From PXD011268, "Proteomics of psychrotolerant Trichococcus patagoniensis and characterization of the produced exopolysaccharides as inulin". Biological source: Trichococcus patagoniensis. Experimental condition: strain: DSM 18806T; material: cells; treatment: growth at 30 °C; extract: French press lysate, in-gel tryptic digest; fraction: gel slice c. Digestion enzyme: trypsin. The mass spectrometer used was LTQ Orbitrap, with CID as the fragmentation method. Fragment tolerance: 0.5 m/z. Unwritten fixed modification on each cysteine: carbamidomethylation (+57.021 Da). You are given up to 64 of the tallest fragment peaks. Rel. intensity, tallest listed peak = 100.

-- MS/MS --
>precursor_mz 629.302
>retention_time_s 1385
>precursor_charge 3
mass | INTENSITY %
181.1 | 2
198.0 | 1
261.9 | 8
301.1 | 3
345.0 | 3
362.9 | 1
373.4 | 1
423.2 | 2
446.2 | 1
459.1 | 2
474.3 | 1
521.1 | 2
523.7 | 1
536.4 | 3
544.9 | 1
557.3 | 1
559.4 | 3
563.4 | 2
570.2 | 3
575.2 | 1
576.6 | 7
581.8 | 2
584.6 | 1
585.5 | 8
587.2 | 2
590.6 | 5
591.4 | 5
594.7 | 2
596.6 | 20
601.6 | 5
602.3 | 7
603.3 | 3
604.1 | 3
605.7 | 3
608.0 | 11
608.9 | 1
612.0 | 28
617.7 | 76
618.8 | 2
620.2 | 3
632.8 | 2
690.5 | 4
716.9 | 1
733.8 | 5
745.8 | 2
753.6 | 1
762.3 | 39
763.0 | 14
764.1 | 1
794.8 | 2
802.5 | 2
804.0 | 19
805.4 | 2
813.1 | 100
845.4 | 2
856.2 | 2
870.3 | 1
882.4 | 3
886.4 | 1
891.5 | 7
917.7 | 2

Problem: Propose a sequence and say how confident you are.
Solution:
* NM(+15.99)TGSDFAEITKTTPEK (0.99)

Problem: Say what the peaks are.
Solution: 261.9: b2+; 559.4: y10++; 690.5: y12++; 733.8: y13++; 762.3: y14++; 804.0: y15-H2O++; 813.1: y15++

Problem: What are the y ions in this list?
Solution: y10, y12, y13, y14 and y15.